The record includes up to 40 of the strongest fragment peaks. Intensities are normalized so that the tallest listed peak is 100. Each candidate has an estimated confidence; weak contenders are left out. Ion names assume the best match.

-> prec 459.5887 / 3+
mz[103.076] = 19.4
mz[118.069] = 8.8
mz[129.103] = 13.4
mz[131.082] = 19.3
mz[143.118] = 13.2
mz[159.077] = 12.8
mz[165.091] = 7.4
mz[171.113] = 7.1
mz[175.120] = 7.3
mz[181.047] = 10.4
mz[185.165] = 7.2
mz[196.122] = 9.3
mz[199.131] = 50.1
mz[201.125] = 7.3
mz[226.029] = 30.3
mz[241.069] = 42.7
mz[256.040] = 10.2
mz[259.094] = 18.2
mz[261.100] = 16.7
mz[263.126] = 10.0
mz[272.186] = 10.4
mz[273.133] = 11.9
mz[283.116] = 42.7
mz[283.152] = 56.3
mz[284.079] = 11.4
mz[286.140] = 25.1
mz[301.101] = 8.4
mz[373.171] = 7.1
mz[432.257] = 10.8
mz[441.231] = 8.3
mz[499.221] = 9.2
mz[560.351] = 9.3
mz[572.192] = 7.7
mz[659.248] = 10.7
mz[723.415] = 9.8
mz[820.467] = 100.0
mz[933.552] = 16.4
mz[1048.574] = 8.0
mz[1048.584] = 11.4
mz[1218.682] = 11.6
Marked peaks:
ion	m/z
y1 +R	175.120
y4 +VTG	432.257
y5 +K	560.351
y6 +Y	723.415
y7 +P	820.467
y8 +L	933.552
y9 +D	1048.574
y11 +GI	1218.682
b2 +AS	159.077
a2	131.082
int(GID)	286.140
int(SGID)	373.171
Top candidate: ASGIDLPYKVTGR - 99%
Calculated monoisotopic mass: 1375.7460 Da | Cleavages seen: 8 of 12 | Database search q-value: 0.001 | From protein: Bifunctional protein GAL10 (GAL10, P04397) | Protein positions: 298-310 | Species: Saccharomyces cerevisiae

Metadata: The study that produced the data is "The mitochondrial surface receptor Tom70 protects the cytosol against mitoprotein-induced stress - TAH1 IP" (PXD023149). Species sampled: Saccharomyces cerevisiae. Yeast glass-bead lysis in NP-40 buffer, GFP-Trap immunoprecipitation, on-bead trypsin digest, C18 StageTip cleanup; 30 cm C18 column, 90 min gradient, Q Exactive HF, data-dependent top15 HCD. Recorded for this sample: material: cell lysate; extract: GFP-Trap immunoprecipitate. Digestion protease: trypsin. The instrument was Q Exactive HF. Note that fragments of known charge are reported as if singly charged.